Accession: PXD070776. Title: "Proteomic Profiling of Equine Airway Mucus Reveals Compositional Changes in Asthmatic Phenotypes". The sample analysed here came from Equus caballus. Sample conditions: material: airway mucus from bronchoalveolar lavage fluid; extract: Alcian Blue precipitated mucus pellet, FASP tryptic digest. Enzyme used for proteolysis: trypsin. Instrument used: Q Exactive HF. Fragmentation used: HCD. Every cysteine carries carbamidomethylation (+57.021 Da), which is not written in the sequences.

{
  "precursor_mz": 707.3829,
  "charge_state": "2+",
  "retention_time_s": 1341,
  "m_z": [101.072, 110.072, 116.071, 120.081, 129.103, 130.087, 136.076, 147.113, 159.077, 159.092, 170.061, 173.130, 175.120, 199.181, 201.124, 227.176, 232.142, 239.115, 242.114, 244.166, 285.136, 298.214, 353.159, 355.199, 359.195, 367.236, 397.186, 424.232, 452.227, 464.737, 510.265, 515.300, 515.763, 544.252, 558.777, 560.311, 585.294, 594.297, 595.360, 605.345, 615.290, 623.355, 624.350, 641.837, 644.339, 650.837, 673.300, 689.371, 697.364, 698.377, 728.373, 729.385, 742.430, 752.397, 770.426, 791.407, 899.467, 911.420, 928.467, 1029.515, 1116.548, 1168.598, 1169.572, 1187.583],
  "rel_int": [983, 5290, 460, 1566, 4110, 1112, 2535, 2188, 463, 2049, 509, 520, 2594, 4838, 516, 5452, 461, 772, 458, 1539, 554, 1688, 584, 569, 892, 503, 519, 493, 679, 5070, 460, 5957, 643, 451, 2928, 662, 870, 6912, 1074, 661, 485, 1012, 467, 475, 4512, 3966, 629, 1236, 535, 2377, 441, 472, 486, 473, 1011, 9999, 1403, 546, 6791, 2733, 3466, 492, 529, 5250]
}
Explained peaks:
mz,ion
175.120,y1
515.300,y5
644.339,y6
791.407,y7
928.467,y8
464.737,y8(2+)
1029.515,y9
1116.548,y10
558.777,y10(2+)
1187.583,y11
594.297,y11(2+)
650.837,y12(2+)
227.176,b2
298.214,b3
623.355,b6
770.426,b7
899.467,b8
1168.598,b11
1169.572,y11-H2O
585.294,y11-H2O(2+)
641.837,y12-H2O(2+)
367.236,b4-H2O
605.345,b6-H2O
199.181,a2
595.360,a6
742.430,a7
698.377,parent-H2O(2+)
159.077,internal-AS
239.115,internal-TH
285.136,internal-HF
397.186,internal-ASTH
110.072,imm H
120.081,imm F
Peptide call: ILASTHFEPTAAR
Posterior probability: 0.99
Elemental formula: C63H100N18O19; Monoisotopic mass: 1412.7412 Da; Precursor mass error: +7.1 ppm; Intensity explained: 77%; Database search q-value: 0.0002; Protein's organism: Equus caballus